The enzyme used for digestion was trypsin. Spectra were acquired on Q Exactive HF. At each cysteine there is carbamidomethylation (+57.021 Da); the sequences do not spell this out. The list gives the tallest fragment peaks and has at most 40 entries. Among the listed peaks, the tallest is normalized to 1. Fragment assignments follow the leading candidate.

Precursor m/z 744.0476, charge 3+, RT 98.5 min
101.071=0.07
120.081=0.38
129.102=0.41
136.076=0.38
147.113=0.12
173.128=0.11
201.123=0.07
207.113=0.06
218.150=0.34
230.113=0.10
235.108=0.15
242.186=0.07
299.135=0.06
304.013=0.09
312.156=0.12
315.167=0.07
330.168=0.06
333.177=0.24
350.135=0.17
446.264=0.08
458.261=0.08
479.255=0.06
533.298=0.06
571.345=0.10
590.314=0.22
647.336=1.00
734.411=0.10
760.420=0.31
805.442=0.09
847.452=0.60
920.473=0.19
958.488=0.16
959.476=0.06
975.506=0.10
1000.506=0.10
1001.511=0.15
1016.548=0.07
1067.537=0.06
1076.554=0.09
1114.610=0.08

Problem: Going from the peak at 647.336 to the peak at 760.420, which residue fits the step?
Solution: The peaks are 113.084 apart, matching leucine or isoleucine (L/I) with residue mass 113.084.

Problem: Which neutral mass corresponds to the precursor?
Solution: Mass (neutral) 2229.121 Da, computed as (m/z − 1.00728) × 3.

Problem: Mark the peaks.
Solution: y1 +K 147.113 | y2 +A 218.150 | y3 +D 333.177 | y4 +I 446.264 | y5 +S 533.298 | y6 +G 590.314 | y7 +G 647.336 | y8 +L 760.420 | y9 +S 847.452 | y10 +Q 975.506 | y11 +T 1076.554 | b2 +LK 242.186 | b4 +DT 458.261 | b5 +L 571.345 | b6 +Y 734.411 | b7 +A 805.442 | b8 +D 920.473 | b9 +F 1067.537 | y1-H2O 129.102 | y2-NH3 201.123 | y3-H2O 315.167 | y10-NH3 958.488 | y10-H2O^2 479.255 | YA-CO internal 207.113 | TQ internal 230.113 | YA internal 235.108 | DTL-H2O internal 312.156 | DTL internal 330.168 | YAD internal 350.135 | immonium Q 101.071 | immonium F 120.081 | immonium Y 136.076

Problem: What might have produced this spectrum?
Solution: LKDTLYADFSTQSLGGSIDAK (very strong)

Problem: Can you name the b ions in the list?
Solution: b2, b4, b5, b6, b7, b8 and b9.

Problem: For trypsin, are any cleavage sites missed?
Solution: It contains 1, located after K2.

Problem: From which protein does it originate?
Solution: Outer membrane protein (HCBAA847_0116, A0AAI8QF96), residues 470 to 490 (other genes whose proteins hold it: 1).

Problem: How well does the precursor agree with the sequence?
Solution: Referenced to the computed m/z of 744.0461, the error is +2.0 ppm.